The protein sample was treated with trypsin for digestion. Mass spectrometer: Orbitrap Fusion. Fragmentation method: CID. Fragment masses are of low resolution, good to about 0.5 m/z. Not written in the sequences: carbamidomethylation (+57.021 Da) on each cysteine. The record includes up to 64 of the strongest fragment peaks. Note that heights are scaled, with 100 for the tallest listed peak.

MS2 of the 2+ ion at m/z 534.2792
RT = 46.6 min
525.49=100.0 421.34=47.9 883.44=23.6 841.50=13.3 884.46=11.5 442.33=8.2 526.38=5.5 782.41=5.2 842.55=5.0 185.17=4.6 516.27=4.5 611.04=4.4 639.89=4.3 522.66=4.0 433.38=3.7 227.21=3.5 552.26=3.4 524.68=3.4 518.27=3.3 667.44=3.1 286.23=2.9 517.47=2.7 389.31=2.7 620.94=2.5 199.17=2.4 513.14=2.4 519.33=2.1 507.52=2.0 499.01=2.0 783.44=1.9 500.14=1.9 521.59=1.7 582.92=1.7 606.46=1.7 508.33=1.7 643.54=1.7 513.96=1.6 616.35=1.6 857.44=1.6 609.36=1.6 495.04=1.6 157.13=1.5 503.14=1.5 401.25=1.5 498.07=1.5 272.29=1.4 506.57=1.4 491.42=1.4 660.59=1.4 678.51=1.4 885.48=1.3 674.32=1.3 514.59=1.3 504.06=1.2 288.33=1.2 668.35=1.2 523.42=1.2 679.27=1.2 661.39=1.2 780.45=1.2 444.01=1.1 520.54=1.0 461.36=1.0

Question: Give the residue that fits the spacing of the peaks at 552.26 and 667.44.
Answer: The distance between the peaks is 115.18, which fits the residue mass of aspartate (D), 115.03.

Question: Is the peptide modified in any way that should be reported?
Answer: No modification to report.

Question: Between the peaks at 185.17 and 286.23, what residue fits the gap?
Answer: The residue matching the gap of 101.06 is threonine (T), residue mass 101.05.

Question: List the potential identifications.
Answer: ALTDDYTLR
Estimated confidence: almost certain

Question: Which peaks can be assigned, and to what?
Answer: 185.17 = b2; 286.23 = b3; 389.31 = y3; 442.33 = y7 2+; 516.27 = b5; 525.49 = p-H2O 2+; 552.26 = y4; 667.44 = y5; 668.35 = y5 13C; 782.41 = y6; 783.44 = y6 13C; 883.44 = y7; 884.46 = y7 13C

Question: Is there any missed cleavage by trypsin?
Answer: It has none.

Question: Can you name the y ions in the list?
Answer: y3, y4, y5, y6 and y7.